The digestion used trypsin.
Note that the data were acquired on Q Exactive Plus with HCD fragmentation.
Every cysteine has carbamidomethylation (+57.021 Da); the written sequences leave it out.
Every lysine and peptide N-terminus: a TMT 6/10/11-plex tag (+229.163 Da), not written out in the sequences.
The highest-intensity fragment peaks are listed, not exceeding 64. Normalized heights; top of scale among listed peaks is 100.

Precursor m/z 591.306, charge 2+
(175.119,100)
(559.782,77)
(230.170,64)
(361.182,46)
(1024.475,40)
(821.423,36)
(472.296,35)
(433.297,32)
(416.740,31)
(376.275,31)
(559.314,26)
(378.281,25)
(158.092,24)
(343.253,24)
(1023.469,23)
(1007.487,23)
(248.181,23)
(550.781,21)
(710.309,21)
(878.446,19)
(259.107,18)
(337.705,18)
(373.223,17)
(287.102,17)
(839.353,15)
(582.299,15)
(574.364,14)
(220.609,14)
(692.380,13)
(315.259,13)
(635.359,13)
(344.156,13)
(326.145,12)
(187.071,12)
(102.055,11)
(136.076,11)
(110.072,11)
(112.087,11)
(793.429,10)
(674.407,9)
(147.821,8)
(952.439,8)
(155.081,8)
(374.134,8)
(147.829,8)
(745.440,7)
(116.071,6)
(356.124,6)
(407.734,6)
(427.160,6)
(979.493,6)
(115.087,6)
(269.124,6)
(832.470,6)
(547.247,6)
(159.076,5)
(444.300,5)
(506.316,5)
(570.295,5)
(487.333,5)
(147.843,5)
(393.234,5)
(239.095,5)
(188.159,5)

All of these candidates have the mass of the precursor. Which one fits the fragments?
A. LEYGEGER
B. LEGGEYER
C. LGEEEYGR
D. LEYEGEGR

A, i.e. LEYGEGER. Ion matches (b and y): 12 for A, 7 for B, 4 for C and 10 for D.

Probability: 0.99
Labelled peaks: 175.12 (y1 +R), 361.18 (y3 +GE), 547.25 (y5 +GE), 710.31 (y6 +Y), 839.35 (y7 +E), 343.25 (b1 +L), 472.30 (b2 +E), 635.36 (b3 +Y), 692.38 (b4 +G), 821.42 (b5 +E), 878.45 (b6 +G), 1007.49 (b7 +E), 158.09 (y1-NH3), 344.16 (y3-NH3), 315.26 (a1), 444.30 (a2), 793.43 (a5), 979.49 (a7), 582.30 (p-H2O++), 102.06 (immonium E), 112.09 (immonium R-NH3), 136.08 (immonium Y), 230.17 (whole tag)